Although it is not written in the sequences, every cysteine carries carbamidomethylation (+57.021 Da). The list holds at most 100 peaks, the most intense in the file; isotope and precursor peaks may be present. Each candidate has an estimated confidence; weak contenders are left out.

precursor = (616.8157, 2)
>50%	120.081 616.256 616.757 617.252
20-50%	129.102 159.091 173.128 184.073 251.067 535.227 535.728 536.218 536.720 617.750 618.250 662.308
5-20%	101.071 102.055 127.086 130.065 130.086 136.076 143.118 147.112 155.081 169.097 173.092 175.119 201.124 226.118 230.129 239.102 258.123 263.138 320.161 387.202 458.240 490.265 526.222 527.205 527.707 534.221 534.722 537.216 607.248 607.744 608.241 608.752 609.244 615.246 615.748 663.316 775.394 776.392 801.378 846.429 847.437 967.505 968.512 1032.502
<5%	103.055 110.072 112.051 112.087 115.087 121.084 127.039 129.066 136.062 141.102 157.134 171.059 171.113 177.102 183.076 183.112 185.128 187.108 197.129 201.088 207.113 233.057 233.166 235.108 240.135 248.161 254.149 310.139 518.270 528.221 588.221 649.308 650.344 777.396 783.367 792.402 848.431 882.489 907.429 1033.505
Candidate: SIWAIGDVTDR 99%
Bond coverage: 6 of 10
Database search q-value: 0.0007
Protein: Glutathione reductase (D9Q98_007080, A0A9D4YUN0)
Protein positions: 391-401
Neutral mass: 1231.617 Da
Annotation: 112.09 -> imm. R-NH3; 159.09 -> imm. W; 173.13 -> a2; 175.12 -> y1; 183.11 -> b2-H2O; 201.12 -> b2; 387.20 -> b3; 458.24 -> b4; 490.27 -> y4; 662.31 -> y6; 663.32 -> y6 iso1; 775.39 -> y7; 776.39 -> y7 iso1; 777.40 -> y7 iso2; 846.43 -> y8; 847.44 -> y8 iso1; 1032.50 -> y9; 1033.51 -> y9 iso1

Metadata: Species sampled: Chlorella vulgaris. The sample: material: whole cells; treatment: spark discharge; extract: pellet; time: directly processed. Protease for the digest: trypsin. Fragmentation was carried out by HCD, with Q Exactive as the instrument.